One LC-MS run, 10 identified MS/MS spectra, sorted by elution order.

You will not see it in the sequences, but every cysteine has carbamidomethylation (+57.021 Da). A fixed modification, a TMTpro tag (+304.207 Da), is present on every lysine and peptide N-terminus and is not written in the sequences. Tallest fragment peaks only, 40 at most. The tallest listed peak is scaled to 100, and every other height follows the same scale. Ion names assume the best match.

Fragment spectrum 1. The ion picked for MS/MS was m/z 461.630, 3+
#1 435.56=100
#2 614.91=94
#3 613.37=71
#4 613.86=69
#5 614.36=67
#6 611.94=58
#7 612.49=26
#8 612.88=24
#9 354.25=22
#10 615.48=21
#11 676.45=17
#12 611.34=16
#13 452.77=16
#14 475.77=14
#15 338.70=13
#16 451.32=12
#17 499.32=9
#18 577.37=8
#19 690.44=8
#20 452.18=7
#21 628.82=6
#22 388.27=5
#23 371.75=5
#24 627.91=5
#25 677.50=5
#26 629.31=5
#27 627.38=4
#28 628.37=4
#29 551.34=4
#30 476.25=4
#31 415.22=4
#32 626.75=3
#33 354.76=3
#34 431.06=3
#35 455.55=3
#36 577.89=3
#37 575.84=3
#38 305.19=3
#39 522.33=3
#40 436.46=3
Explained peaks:
b3(2+): 354.25
y4: 676.45
y4(2+): 338.70
y1: 451.32
b3-NH3: 690.44
y4 13C: 677.50
b2: 551.34
y2: 522.33
Assignment: FVRPGAK
Confidence: 0.90

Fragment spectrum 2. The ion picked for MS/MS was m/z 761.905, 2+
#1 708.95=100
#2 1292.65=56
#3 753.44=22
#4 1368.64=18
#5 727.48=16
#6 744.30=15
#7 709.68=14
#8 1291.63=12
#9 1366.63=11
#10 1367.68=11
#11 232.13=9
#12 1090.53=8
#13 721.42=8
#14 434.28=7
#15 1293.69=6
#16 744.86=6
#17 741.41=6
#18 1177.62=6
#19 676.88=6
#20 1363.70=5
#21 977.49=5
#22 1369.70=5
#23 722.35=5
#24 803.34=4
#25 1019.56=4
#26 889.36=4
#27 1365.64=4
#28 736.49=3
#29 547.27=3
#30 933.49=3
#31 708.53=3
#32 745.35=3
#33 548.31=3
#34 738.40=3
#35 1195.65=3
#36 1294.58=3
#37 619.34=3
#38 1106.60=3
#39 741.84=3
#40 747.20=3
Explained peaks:
b10: 1291.63
y2: 232.13
b4: 721.42
b1: 434.28
b4 13C: 722.35
y9: 889.36
b2: 547.27
Assignment: ELSSPSLSADGR
Confidence: 0.90

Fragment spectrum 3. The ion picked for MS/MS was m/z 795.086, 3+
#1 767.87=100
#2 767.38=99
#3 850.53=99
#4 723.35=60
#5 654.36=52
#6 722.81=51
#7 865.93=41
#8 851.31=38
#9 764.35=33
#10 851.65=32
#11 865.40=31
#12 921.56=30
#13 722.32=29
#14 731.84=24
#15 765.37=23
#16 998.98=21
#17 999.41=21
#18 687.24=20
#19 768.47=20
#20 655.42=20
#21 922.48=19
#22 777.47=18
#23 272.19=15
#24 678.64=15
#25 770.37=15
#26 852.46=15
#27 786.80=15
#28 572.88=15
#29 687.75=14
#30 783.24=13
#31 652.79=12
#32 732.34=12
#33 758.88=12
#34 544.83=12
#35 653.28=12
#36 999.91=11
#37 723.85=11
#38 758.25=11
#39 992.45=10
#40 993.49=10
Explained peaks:
b14(2+): 767.87
y8: 850.53
y6: 654.36
b13-H2O(2+): 722.81
b16(2+): 865.93
b5: 764.35
y9: 921.56
b13(2+): 731.84
b19(2+): 998.98
y6 13C: 655.42
y9 13C: 922.48
y2: 272.19
b11(2+): 652.79
y10: 992.45
Assignment: TDTAAPGAVDTSAAPVPAVDPR
Confidence: 0.90

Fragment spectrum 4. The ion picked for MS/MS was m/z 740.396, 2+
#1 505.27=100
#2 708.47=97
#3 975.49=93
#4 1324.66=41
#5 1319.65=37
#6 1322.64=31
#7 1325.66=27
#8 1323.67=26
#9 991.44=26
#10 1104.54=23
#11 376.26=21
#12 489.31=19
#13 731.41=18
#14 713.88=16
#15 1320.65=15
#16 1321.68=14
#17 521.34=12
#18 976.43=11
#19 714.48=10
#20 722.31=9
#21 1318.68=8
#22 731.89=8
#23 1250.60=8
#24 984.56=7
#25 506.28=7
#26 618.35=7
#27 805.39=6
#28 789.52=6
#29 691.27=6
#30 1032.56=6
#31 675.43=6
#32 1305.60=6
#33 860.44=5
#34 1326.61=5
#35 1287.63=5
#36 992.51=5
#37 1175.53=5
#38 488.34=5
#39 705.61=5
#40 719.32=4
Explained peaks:
y5: 505.27
b6: 975.49
y9: 991.44
y10: 1104.54
b1: 376.26
b2: 489.31
p-H2O(2+): 731.41
b6 13C: 976.43
y5 13C: 506.28
y8: 805.39
b4: 789.52
y7: 691.27
b7: 1032.56
b3: 675.43
b10: 1305.60
b5: 860.44
b10-H2O: 1287.63
y9 13C: 992.51
y5-NH3: 488.34
Assignment: AIWNADGSSVR
Confidence: 0.99

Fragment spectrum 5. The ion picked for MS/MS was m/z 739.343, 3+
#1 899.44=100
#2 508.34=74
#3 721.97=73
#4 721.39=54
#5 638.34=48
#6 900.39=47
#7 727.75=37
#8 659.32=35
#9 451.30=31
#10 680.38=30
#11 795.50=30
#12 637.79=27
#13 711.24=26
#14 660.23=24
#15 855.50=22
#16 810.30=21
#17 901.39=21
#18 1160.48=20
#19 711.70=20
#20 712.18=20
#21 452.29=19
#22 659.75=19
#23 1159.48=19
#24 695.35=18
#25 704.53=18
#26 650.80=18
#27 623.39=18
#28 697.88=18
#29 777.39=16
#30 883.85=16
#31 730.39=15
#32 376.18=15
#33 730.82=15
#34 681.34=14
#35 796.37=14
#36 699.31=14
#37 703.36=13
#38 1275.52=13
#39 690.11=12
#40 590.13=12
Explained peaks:
b5: 899.44
y2: 508.34
b5 13C: 900.39
y9(2+): 659.32
y1: 451.30
y4: 680.38
y5: 795.50
b8(2+): 637.79
b9(2+): 711.24
b7: 1159.48
y3: 623.39
y5-H2O: 777.39
b13(2+): 883.85
y4 13C: 681.34
y5 13C: 796.37
Assignment: M[+15.9949]ACTDPYDFDGDGK
Confidence: 0.99

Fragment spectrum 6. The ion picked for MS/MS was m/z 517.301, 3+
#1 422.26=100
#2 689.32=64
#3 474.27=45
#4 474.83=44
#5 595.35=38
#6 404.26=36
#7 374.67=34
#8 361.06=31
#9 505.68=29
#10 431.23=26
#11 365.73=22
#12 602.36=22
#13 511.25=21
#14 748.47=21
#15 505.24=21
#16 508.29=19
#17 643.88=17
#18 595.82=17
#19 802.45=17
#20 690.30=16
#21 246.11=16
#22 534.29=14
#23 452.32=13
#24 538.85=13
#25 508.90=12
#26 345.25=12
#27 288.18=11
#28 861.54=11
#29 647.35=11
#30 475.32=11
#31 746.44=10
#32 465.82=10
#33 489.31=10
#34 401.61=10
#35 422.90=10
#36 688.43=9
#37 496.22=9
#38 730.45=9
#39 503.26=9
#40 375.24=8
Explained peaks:
b5-H2O(2+): 422.26
y6: 689.32
y4: 474.27
b6(2+): 474.83
b8(2+): 595.35
b4(2+): 374.67
y3: 361.06
b5(2+): 431.23
y5: 602.36
p-H2O(3+): 511.25
b4: 748.47
b9-H2O(2+): 643.88
y7: 802.45
y6 13C: 690.30
y2: 246.11
b2: 534.29
y8(2+): 452.32
b7(2+): 538.85
y9(2+): 508.90
y6(2+): 345.25
b5: 861.54
b3: 647.35
b6-H2O(2+): 465.82
y7(2+): 401.61
b10(2+): 688.43
b4-H2O: 730.45
Assignment: TQLTLSQIDAR
Confidence: 0.99

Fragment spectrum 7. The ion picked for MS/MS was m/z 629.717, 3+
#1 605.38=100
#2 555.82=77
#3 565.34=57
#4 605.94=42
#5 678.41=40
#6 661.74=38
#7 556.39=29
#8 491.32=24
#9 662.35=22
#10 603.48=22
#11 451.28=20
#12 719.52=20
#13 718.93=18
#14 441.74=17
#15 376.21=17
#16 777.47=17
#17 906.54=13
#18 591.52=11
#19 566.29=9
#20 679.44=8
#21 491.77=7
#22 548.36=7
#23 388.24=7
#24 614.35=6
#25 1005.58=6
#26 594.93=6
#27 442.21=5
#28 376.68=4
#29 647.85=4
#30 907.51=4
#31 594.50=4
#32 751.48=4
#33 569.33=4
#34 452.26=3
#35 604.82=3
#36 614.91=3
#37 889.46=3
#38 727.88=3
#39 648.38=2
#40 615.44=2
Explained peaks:
b8(2+): 605.38
b7(2+): 555.82
y2: 565.34
y3: 678.41
b9(2+): 661.74
b6(2+): 491.32
y1: 451.28
b10(2+): 718.93
b5(2+): 441.74
b4(2+): 376.21
y4: 777.47
y5: 906.54
y2 13C: 566.29
y3 13C: 679.44
y2-NH3: 548.36
b3: 614.35
y6: 1005.58
y5 13C: 907.51
b4: 751.48
y7(2+): 569.33
y1 13C: 452.26
y5-NH3: 889.46
Assignment: IPVHMVEVINK
Confidence: 0.99

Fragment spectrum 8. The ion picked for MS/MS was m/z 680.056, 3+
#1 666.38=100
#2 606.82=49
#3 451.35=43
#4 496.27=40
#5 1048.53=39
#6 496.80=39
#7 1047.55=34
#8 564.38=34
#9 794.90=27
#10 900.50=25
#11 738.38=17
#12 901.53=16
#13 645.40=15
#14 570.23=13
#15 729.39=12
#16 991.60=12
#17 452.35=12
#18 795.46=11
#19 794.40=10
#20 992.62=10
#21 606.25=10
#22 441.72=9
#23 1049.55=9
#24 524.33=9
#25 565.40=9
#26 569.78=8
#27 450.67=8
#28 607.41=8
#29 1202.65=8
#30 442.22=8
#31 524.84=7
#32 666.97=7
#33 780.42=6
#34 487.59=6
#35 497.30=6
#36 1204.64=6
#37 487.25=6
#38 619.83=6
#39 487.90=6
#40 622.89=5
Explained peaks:
y1: 451.35
y6(2+): 496.27
b6: 1047.55
y2: 564.38
b11(2+): 794.90
b5: 900.50
b5 13C: 901.53
y7(2+): 570.23
y6: 991.60
b6(2+): 524.33
y2 13C: 565.40
y4: 780.42
y6-H2O(2+): 487.25
y8(2+): 619.83
Assignment: FYVSVFPNSEIK
Confidence: 0.99

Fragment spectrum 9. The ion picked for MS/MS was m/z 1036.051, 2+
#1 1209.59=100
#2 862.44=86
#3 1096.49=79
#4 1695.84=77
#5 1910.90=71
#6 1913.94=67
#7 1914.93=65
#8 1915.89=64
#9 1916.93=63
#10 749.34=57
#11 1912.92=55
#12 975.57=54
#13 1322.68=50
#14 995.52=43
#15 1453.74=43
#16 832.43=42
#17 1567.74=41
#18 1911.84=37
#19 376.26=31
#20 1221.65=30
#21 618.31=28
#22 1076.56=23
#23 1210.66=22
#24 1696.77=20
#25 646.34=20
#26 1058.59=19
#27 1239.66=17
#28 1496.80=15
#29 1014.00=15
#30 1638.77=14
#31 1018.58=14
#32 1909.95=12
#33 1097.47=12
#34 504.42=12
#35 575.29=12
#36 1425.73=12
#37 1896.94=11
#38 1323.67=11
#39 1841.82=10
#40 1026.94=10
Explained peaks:
y10: 1209.59
b6: 862.44
y9: 1096.49
y15: 1695.84
b5: 749.34
b7: 975.57
y11: 1322.68
y8: 995.52
y12: 1453.74
y7: 832.43
y13: 1567.74
b1: 376.26
b9-H2O: 1221.65
b4: 618.31
b8: 1076.56
y10 13C: 1210.66
y15 13C: 1696.77
y6: 646.34
b8-H2O: 1058.59
b9: 1239.66
b11: 1496.80
y14: 1638.77
y9 13C: 1097.47
b3: 504.42
y5: 575.29
b10: 1425.73
b15: 1896.94
y11 13C: 1323.67
p-H2O(2+): 1026.94
Assignment: AGANMILTYWATEVAR
Confidence: 0.99

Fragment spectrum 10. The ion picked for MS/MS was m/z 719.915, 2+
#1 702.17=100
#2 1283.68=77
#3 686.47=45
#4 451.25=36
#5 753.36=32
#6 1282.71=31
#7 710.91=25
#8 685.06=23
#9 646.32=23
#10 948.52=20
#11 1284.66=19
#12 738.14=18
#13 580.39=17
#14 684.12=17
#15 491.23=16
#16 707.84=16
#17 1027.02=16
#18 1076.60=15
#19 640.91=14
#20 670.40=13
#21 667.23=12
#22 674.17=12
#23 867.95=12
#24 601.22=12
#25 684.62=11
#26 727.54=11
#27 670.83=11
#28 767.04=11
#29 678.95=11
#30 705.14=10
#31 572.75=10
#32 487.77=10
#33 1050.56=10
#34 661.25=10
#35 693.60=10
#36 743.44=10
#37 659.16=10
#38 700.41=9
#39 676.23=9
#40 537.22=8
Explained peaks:
y6: 686.47
b4: 753.36
p-H2O(2+): 710.91
y8: 948.52
b2: 491.23
b7: 1050.56
Assignment: ADFDALLLTR
Confidence: 0.90

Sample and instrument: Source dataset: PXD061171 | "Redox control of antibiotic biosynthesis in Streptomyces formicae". The material is from Streptomyces formicae. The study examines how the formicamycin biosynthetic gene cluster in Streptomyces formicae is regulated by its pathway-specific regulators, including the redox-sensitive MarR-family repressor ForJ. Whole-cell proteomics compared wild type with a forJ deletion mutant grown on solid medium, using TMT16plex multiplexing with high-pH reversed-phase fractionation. Conditions of this sample: material: whole-cell biomass; medium: SFM agar; time: 5 days growth. Digested with trypsin. Measured on Orbitrap Eclipse (CID). Fragments were measured at unit resolution, so match them within 0.5 m/z.